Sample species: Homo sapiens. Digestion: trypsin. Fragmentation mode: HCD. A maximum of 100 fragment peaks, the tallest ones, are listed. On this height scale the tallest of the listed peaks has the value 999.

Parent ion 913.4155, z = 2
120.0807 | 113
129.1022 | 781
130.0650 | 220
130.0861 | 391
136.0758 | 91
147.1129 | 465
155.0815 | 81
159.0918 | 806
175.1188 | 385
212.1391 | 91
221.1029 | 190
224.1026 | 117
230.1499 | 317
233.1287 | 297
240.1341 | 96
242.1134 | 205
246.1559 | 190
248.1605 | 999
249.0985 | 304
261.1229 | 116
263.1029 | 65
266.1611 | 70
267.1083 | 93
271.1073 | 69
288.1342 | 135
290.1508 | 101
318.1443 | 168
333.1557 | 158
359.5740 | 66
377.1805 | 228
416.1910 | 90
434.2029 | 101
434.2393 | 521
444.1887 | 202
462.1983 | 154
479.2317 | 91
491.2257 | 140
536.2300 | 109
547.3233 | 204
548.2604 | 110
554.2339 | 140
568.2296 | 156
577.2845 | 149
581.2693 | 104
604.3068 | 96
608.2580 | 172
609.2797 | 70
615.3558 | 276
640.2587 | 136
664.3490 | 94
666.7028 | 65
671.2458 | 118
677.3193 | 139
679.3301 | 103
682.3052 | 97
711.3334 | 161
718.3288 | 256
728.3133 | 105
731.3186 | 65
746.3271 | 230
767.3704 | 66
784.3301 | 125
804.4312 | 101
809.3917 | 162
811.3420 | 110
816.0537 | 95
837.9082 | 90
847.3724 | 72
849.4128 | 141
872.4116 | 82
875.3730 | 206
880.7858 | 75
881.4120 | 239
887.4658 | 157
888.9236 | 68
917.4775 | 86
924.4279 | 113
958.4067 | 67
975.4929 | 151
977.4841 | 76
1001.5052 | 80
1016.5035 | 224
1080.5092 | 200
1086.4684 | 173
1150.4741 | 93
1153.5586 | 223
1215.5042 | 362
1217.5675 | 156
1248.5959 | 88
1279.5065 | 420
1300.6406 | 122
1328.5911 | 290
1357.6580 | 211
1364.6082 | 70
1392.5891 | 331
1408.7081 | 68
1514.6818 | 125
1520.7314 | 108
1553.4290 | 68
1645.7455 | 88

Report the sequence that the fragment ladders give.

The precursor ion at m/z 913.4155 carries charge 2+, so its neutral mass is 1824.816 Da.

y ladder, starting at 19.018 for water plus a proton, read from the C-terminus:
y1 147.1129: +128.0951 = K
y2 248.1605: +101.0476 = T
y3 434.2393: +186.0788 = W
y4 547.3233: +113.0840 = L/I
y6 804.4312: +257.1079 = a gap that may be A + W, or E + Q (this step gives no order)
y8 1080.5092: +276.0780 = a gap that may be E + M(+15.99) (this step gives no order)
y9 1217.5675: +137.0583 = H
Last y -> MH+ (whole peptide): 608.26 = a gap of unknown composition

The b series goes from the N-terminus, and its starting value is a proton (1.007):
b(n) 242.1134: +241.1061 = a gap of unknown composition
b(n) 462.1983: +220.0849 = a gap that may be G + Y (this step gives no order)
b(n) 746.3271: +284.1288 = a gap that may be F + H (this step gives no order)
b(n) 875.3730: +129.0459 = E
b(n) 1150.4741: +275.1011 = a gap that may be M(+15.99) + Q (this step gives no order)
b(n) 1279.5065: +129.0324 = E
b(n) 1392.5891: +113.0826 = L/I
Difference between MH+ less water and the last b ion: 415.22 = a gap of unknown composition

Joining the ladders at b 462.1983 and y 1217.5675: 147.07 = F
Joining the ladders at b 875.3730 and y 804.4312: 147.03 = M(+15.99)
Joining the ladders at b 1150.4741 and y 804.4312: 128.07 = Q

Combined: [241.1061 Da][220.0849 Da]FHEM(+15.99)QELWTK. These steps give only the mass of each gap. Any L could be I.

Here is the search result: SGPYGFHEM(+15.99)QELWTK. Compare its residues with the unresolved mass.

Gap 241.1061 -> SGP (241.106)
Gap 220.0849 -> YG (220.085)
The whole peptide comes to 1824.814 Da, against 1824.816 measured.

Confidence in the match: 0.99
Annotation: 120.0807 (immonium F), 129.1022 (y1-H2O+), 130.0861 (y1-NH3+), 136.0758 (immonium Y), 147.1129 (y1+), 159.0918 (immonium W), 224.1026 (b3-H2O+), 230.1499 (y2-H2O+), 242.1134 (b3+), 248.1605 (y2+), 318.1443 (int(GPY)), 434.2029 (a5+), 434.2393 (y3+), 444.1887 (b5-H2O+), 462.1983 (b5+), 547.3233 (y4+), 577.2845 (y9-CH4SO++), 609.2797 (y9++), 640.2587 (b11++), 679.3301 (y11-CH4SO++), 711.3334 (y11++), 718.3288 (a7+), 728.3133 (b7-H2O+), 731.3186 (int(PYGFHE)), 746.3271 (b7+), 804.4312 (y6+), 847.3724 (a8+), 875.3730 (b8+), 881.4120 (precursor-CH4SO++), 887.4658 (y7-CH4SO+), 958.4067 (b9-CH4SO+), 1016.5035 (y8-CH4SO+), 1080.5092 (y8+), 1086.4684 (b10-CH4SO+), 1150.4741 (b10+), 1153.5586 (y9-CH4SO+), 1215.5042 (b11-CH4SO+), 1217.5675 (y9+), 1279.5065 (b11+), 1300.6406 (y10-CH4SO+), 1328.5911 (b12-CH4SO+), 1357.6580 (y11-CH4SO+), 1392.5891 (b12+)